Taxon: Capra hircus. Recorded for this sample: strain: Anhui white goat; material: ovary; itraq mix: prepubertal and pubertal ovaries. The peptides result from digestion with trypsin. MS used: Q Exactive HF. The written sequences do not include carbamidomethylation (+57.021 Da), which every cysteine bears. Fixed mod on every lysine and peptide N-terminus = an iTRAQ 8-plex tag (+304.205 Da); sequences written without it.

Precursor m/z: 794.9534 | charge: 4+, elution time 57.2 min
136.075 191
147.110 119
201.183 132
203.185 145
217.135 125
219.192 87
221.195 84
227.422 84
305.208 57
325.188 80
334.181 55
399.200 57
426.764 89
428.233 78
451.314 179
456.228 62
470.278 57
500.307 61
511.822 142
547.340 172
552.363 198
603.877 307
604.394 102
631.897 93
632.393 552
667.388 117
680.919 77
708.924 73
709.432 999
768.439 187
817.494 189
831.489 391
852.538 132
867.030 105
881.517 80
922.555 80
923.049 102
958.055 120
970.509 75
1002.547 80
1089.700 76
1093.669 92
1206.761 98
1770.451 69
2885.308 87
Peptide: KDGLALGPGPFVTALEYATDTK
Match confidence: 99%
PTMs: only the fixed ones | Monoisotopic mass: 3175.7897 Da | Backbone bonds with an ion: 13 of 21 | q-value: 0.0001 | Protein: Haloacid dehalogenase-like hydrolase domain-containing protein 2 (HDHD2, A0A452EST7) | Species: Capra hircus
Interpreted peaks:
- 136.08: immonium Y
- 305.21: intact tag
- 325.19: y3-H2O 2+
- 399.20: int(PGPF)
- 426.76: b2 2+
- 451.31: y1
- 511.82: b4 2+
- 547.34: b5 2+
- 552.36: y2
- 603.88: b6 2+
- 632.39: b7 2+
- 667.39: y3
- 680.92: b8 2+
- 709.43: b9 2+
- 768.44: y4
- 831.49: b11 2+
- 852.54: b2
- 958.06: b14-H2O 2+
- 1002.55: y6
- 1093.67: b5
- 1206.76: b6